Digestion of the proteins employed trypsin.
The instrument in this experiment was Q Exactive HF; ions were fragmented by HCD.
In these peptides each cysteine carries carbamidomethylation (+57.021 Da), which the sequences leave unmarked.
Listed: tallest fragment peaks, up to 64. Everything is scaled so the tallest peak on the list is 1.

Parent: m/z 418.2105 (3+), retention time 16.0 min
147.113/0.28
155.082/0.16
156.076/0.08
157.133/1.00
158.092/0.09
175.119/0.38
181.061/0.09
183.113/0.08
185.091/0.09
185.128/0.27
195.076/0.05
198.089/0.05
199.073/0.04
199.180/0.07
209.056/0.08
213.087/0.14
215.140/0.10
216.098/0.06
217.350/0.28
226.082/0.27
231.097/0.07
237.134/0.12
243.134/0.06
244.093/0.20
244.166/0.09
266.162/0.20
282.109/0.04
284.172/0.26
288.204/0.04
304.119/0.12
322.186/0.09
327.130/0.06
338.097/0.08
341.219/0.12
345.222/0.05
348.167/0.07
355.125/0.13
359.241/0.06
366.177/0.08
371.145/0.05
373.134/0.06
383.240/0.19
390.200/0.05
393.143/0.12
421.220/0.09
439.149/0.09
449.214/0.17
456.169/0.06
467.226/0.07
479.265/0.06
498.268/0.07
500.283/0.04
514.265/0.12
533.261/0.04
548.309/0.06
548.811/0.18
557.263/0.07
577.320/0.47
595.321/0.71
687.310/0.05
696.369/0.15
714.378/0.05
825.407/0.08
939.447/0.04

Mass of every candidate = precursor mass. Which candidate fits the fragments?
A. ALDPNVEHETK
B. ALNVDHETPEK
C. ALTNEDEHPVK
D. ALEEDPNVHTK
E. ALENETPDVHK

Answer: E
Matching the b and y ions to the spectrum gives 3 for A, 2 for B, 2 for C, 3 for D and 10 for E.

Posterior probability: 99%
Labelled peaks: 147.113 [y1], 157.133 [a2], 185.091 [int PD-28], 185.128 [b2], 213.087 [int PD], 215.140 [int LE-28], 216.098 [int EN-28], 226.082 [int EN-18], 231.097 [int ET], 237.134 [int VH], 243.134 [int LE], 244.093 [int EN], 266.162 [y2-18], 284.172 [y2], 355.125 [int ENE-18], 373.134 [int ENE], 383.240 [y3], 449.214 [int PDVH], 498.268 [y4], 557.263 [b5], 595.321 [y5], 696.369 [y6], 825.407 [y7], 939.447 [y8]